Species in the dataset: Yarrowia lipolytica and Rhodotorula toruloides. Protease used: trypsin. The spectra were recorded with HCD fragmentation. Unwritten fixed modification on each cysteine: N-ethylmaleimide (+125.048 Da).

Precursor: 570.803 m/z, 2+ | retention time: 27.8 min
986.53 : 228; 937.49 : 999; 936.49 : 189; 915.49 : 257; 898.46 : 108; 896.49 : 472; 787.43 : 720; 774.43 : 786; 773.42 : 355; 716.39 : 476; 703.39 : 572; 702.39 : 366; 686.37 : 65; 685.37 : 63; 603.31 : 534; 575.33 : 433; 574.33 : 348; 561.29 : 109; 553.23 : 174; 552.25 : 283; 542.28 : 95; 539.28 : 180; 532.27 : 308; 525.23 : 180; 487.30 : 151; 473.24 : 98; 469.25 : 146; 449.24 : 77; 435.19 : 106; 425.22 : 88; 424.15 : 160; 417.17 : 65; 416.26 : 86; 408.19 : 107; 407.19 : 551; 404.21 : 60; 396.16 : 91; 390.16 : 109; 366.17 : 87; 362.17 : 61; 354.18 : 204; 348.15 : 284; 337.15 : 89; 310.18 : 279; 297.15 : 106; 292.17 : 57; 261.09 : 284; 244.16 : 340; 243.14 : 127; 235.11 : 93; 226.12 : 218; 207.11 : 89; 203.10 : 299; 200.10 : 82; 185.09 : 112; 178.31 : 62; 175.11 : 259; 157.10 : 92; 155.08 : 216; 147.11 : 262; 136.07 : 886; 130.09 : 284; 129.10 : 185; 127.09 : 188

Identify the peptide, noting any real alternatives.
GPAQALAGAQEK (prob. 99%)

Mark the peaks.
{"a2": 127.09, "y1-H2O": 129.10, "y1-NH3": 130.09, "y1": 147.11, "b2": 155.08, "internal-AGA": 200.10, "b3": 226.12, "internal-PAQ": 297.15, "b4-NH3": 337.15, "b4": 354.18, "y3": 404.21, "b5-NH3": 408.19, "b5": 425.22, "y9-H2O++": 449.24, "y5": 532.27, "y6": 603.31, "y7": 716.39, "y8": 787.43, "y9-NH3": 898.46, "y9": 915.49, "y10": 986.53}
Likely co-fragmented peptide: TTYAQSAQIR, charge 2, m/z 569.80; its peaks: b2 203.10, b3 366.17, y3 416.26, y4 487.30, y5 574.33, y6 702.39, y7 773.42, y8 936.49